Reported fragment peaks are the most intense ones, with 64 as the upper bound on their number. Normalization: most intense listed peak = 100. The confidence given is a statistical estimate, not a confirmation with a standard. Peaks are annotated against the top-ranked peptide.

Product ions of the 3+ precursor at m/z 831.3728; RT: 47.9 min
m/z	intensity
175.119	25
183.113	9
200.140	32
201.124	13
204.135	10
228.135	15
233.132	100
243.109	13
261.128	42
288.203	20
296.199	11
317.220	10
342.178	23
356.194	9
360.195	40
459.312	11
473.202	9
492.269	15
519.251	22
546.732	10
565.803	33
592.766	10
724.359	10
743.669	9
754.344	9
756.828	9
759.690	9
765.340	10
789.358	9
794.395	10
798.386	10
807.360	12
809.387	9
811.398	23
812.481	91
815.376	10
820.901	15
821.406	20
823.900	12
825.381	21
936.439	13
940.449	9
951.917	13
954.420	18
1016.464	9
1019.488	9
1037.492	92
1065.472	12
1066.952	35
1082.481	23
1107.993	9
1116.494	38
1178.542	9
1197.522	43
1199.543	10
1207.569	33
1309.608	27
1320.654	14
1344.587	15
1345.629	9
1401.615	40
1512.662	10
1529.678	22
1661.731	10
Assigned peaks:
175.119,y(1) +R
724.359,y(5)
811.398,y(6) +S
940.449,y(7) +E
1037.492,y(8) +P
519.251,y(8)^2
1197.522,y(9) +C(+57.02)
1344.587,y(10) +F
1401.615,y(11) +G
1529.678,y(12) +Q
765.340,y(12)^2
951.917,y(15)^2 +NQM
1066.952,y(17)^2 +TE
1116.494,y(18)^2 +V
261.128,b(2) +M(+15.99)I
360.195,b(3) +V
1019.488,y(8)-H2O
1512.662,y(12)-NH3
756.828,y(12)-NH3^2
296.199,b(3)-CH4SO
233.132,a(2)
183.113,internal VT-H2O
201.124,internal VT
243.109,internal NQ
473.202,internal TENQ
Peptide: M(+15.99)IVTENQMQGFC(+57.02)PESEEKYR - 0.99
PTMs: oxidation on M1 and carbamidomethylation on C12
Molecular formula: C104H162N28O37S3
Calculated monoisotopic mass: 2491.0818 Da
Precursor error: +5.9 ppm
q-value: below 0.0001
Protein: P2X purinoceptor 3 (P2RX3, P56373)
Location: 96-115
Observed mass: 2491.097 Da
Residues whose order the peaks leave open: M1-I2, T4-E5, N6-M8, E16-Y19

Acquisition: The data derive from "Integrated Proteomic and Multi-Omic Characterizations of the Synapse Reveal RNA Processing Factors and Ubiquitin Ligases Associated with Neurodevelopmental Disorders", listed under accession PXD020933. The study's record names Homo sapiens and Mus musculus. Sample conditions: strain: hiPSC-derived induced neurons; material: induced neurons; time: 3 weeks; extract: postsynaptic density fraction. Enzyme used for proteolysis: trypsin. The mass spectrometer used was Q Exactive, with HCD as the fragmentation method.